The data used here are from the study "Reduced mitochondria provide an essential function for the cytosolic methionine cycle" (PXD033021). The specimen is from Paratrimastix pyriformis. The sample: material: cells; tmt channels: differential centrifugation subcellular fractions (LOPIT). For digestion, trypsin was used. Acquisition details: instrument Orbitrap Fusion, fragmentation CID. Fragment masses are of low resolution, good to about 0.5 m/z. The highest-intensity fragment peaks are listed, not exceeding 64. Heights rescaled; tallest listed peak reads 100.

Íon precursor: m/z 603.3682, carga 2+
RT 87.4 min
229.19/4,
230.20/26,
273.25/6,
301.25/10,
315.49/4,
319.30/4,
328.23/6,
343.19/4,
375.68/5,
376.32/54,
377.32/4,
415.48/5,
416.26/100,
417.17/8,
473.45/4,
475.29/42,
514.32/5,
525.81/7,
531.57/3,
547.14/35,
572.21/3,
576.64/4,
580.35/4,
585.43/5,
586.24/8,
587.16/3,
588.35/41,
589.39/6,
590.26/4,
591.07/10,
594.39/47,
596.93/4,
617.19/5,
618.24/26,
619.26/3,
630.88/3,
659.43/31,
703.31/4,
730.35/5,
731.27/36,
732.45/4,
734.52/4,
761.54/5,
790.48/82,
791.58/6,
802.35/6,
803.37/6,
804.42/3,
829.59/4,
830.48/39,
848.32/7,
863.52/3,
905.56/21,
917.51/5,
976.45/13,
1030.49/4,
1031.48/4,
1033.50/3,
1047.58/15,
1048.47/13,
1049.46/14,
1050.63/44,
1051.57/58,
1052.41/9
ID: [+229.1629]-ADMALVK[+229.1629] (almost certain, 99%)
Modifications: a TMT 6/10/11-plex tag on the N-terminus and a TMT 6/10/11-plex tag on K7
Elemental formula: C48[13C]8H98N10[15N]2O14S
Monoisotopic mass: 1204.7255 Da
Precursor mass error: -3.0 ppm
Bonds covered: 6 of 6
Species: Paratrimastix pyriformis
Measured neutral mass: 1204.722 Da
Order not shown by the fragments: none
Fragment ions: 273.25 is a_1, 301.25 is b_1, 376.32 is y_1, 377.32 is y_1 13C, 416.26 is b_2, 417.17 is b_2 13C, 475.29 is y_2, 547.14 is b_3, 588.35 is y_3, 589.39 is y_3 13C, 594.39 is prec-H2O 2+, 618.24 is b_4, 619.26 is b_4 13C, 659.43 is y_4, 731.27 is b_5, 732.45 is b_5 13C, 790.48 is y_5, 791.58 is y_5 13C, 830.48 is b_6, 905.56 is y_6